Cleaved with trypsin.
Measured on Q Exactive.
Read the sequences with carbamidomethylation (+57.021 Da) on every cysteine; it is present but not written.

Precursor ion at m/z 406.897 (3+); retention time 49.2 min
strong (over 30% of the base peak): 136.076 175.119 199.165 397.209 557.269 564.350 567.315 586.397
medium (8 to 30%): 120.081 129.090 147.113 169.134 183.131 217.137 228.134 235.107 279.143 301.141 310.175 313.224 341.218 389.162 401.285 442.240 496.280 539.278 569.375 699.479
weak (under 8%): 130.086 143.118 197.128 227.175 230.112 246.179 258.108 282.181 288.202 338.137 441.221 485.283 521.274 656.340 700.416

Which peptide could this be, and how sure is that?
1. QEPLAIAVSYK - near certain, 99%

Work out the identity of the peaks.
136.076 = immonium Y, 397.209 = y3, 567.315 = y5, 496.280 = y4, 310.175 = y2, 147.113 = y1, 539.278 = b5, 282.181 = int PLA, 338.137 = b3-NH3, 130.086 = y1-NH3, 258.108 = b2, 230.112 = a2, 521.274 = b5-H2O
Probable co-eluting peptide: RGIDDVYLLR (3+), giving 175.119 = y1, 288.202 = y2, 401.285 = y3, 442.240 = b4, 557.269 = b5, 564.350 = y4, 656.340 = b6